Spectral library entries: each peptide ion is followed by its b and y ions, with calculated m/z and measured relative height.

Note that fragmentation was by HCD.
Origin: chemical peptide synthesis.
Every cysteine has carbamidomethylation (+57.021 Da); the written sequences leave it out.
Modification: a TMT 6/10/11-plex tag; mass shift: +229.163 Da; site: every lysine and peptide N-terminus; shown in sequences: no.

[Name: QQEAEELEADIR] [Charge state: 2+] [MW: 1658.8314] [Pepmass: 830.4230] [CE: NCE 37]
mass/charge, INTENSITY, ion
175.12, 20, y1
288.20, 100, y2
358.23, 15, b1
403.23, 2, y3
474.27, 5, y4
486.29, 8, b2
603.31, 1, y5
615.33, 12, b3
686.37, 7, b4
716.39, 4, y6
815.41, 10, b5
845.44, 3, y7
944.45, 15, b6
974.48, 1, y8
1045.52, 4, y9
1057.54, 4, b7
1174.56, 2, y10
1186.58, 4, b8
1257.62, 1, b9
1302.62, 2, y11
1372.64, 10, b10
1485.73, 2, b11
//

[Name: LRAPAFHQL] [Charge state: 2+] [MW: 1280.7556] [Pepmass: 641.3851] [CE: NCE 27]
mass/charge, INTENSITY, ion
260.16, 10, y2
343.25, 2, b1
397.22, 10, y3
443.28, 3, b6++
499.36, 3, b2
511.81, 53, b7++
544.29, 2, y4
570.39, 3, b3
575.84, 100, b8++
712.38, 4, y6
738.48, 2, b5
885.55, 14, b6
1022.61, 18, b7
//

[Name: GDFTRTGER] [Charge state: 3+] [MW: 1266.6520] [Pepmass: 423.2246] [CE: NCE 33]
mass/charge, INTENSITY, ion
175.12, 36, y1
231.62, 2, y4++
287.19, 4, b1
304.16, 2, y2
309.67, 2, y5++
360.19, 3, y6++
361.18, 16, y3
402.22, 84, b2
403.72, 12, b5++
433.73, 100, y7++
454.25, 2, b6++
462.23, 31, y4
482.76, 7, b7++
491.24, 3, y8++
547.28, 35, b8++
549.29, 25, b3
650.33, 6, b4
//

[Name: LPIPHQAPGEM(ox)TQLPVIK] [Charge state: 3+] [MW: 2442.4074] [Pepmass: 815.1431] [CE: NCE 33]
mass/charge, INTENSITY, ion
343.25, 20, b1
376.28, 18, y1
394.26, 8, b5++
399.79, 2, y5++
440.31, 2, b2
458.28, 22, b6++
489.36, 15, y2
493.80, 24, b7++
542.33, 1, b8++
553.39, 29, b3
570.84, 2, b9++
588.43, 5, y3
635.36, 8, b10++
650.44, 1, b4
685.48, 100, y4
708.88, 8, b11++
729.42, 20, y11++
759.40, 5, b12++
764.93, 4, y12++
787.50, 11, b5
798.57, 14, y5
823.43, 18, b13++
879.97, 12, b14++
915.56, 10, b6
926.62, 4, y6
946.02, 3, y15++
986.60, 20, b7
1027.67, 4, y7
1051.09, 1, y17++
1457.82, 3, y11
//

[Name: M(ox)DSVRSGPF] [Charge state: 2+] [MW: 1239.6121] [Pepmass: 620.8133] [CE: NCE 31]
mass/charge, INTENSITY, ion
263.14, 79, y2
320.16, 20, y3
377.21, 10, b1
407.19, 8, y4
417.72, 23, b5++
461.24, 7, b6++
489.75, 10, b7++
492.23, 33, b2
538.27, 8, b8++
563.29, 8, y5
579.26, 7, b3
662.36, 15, y6
678.33, 11, b4
749.39, 100, y7
864.42, 41, y8
//

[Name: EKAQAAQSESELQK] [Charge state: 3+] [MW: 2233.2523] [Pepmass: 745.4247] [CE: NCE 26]
mass/charge, INTENSITY, ion
376.28, 50, y1
458.29, 22, b4++
493.81, 28, b5++
504.33, 67, y2
529.32, 50, b6++
589.32, 6, y8++
593.35, 89, b7++
617.42, 44, y3
636.87, 44, b8++
701.39, 100, b9++
744.91, 44, b10++
809.43, 100, b11++
833.49, 56, y5
865.97, 83, b12++
930.00, 44, b13++
938.53, 6, y13++
962.54, 17, y6
986.60, 6, b5
1049.57, 39, y7
1057.64, 11, b6
1177.63, 11, y8
1248.66, 6, y9
1319.70, 6, y10
//

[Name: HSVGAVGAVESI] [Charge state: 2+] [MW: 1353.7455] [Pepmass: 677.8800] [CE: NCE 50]
mass/charge, INTENSITY, ion
110.07, 13, immonium H
132.10, 37, y1
219.13, 20, y2
367.23, 67, b1
390.73, 7, b6++
419.24, 9, b7++
454.26, 76, b2
553.33, 29, b3
610.35, 97, b4
681.39, 100, b5
780.46, 11, b6
837.48, 26, b7
908.52, 6, b8
//

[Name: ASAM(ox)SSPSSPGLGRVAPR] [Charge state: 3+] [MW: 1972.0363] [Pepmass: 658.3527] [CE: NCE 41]
mass/charge, INTENSITY, ion
175.12, 59, y1
272.17, 41, y2
299.69, 4, y5++
301.21, 64, b1
328.20, 8, y6++
343.21, 29, y3
384.75, 5, y7++
388.24, 45, b2
442.28, 33, y4
459.28, 100, b3
461.78, 78, y9++
505.30, 31, y10++
597.34, 85, y12++
606.31, 20, b4
640.86, 93, y13++
655.40, 5, y6
684.37, 65, y14++
693.34, 12, b5
780.38, 22, b6
836.93, 5, y17++
922.56, 32, y9
1009.59, 8, y10
1096.62, 7, y11
1193.67, 9, y12
//

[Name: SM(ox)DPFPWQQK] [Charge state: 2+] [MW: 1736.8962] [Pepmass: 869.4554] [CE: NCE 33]
mass/charge, INTENSITY, ion
317.20, 20, b1
376.28, 43, y1
458.27, 5, y5++
464.24, 9, b2
504.33, 38, y2
579.26, 100, b3
632.39, 29, y3
676.32, 2, b4
818.47, 9, y4
823.39, 25, b5
915.52, 88, y5
1062.59, 7, y6
1106.52, 4, b7
1159.65, 96, y7
1234.58, 2, b8
1274.67, 5, y8
1362.64, 2, b9
//

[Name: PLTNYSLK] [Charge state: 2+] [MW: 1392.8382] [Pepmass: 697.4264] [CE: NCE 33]
mass/charge, INTENSITY, ion
327.22, 5, b1
376.28, 100, y1
440.31, 77, b2
489.36, 33, y2
541.35, 41, b3
576.39, 55, y3
655.40, 39, b4
739.46, 34, y4
818.46, 22, b5
853.50, 30, y5
905.49, 20, b6
954.55, 37, y6
1018.58, 13, b7
1067.63, 11, y7
//